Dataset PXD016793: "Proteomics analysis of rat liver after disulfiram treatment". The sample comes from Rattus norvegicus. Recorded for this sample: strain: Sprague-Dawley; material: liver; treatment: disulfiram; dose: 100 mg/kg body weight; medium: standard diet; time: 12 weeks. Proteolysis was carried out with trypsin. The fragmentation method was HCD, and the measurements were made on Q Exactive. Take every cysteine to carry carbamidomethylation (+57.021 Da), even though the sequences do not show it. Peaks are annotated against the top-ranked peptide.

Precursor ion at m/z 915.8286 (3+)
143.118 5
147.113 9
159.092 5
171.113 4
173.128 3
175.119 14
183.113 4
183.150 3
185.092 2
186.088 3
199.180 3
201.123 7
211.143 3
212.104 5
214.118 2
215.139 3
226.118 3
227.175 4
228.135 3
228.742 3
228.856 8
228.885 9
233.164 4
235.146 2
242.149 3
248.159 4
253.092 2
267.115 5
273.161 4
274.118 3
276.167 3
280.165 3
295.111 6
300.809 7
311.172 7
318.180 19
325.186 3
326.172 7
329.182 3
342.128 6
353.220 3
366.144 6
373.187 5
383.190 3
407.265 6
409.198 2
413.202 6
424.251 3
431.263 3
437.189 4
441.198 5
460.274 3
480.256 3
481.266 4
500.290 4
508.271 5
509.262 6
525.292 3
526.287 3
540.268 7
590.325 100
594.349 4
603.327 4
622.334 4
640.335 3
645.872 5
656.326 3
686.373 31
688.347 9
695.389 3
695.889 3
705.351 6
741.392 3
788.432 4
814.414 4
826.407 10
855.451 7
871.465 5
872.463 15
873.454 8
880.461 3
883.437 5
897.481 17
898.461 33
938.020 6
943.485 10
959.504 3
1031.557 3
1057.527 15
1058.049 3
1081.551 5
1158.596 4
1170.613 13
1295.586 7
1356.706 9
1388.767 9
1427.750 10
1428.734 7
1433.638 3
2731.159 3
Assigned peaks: 147.113 -> y1 | 173.128 -> y3^2+ | 460.274 -> y4 | 686.373 -> y6 | 872.463 -> y7 | 943.485 -> y8 | 1057.527 -> y9 | 1170.613 -> y10 | 1356.706 -> y12 | 1427.750 -> y13 | 1058.049 -> y19^2+ | 171.113 -> b2 | 318.180 -> b3 | 431.263 -> b4 | 603.327 -> b11^2+ | 695.389 -> b13^2+ | 788.432 -> b15^2+ | 500.290 -> b5-18 | 526.287 -> b10-17^2+ | 143.118 -> a2 | 342.128 -> internal-PED | 441.198 -> internal-PEDV | 540.268 -> internal-PEDVV | 159.092 -> imm W | 695.889 -> b13^2+ isotope
Matches:
- GLFISIHDKGHIASVLNAWPEDVVK - 0.99
Molecular formula: C127H197N33O35 | Theoretical neutral mass: 2744.4650 Da | Mass error: -0.4 ppm | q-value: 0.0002 | Organism: Rattus norvegicus | Precursor neutral mass: 2744.464 Da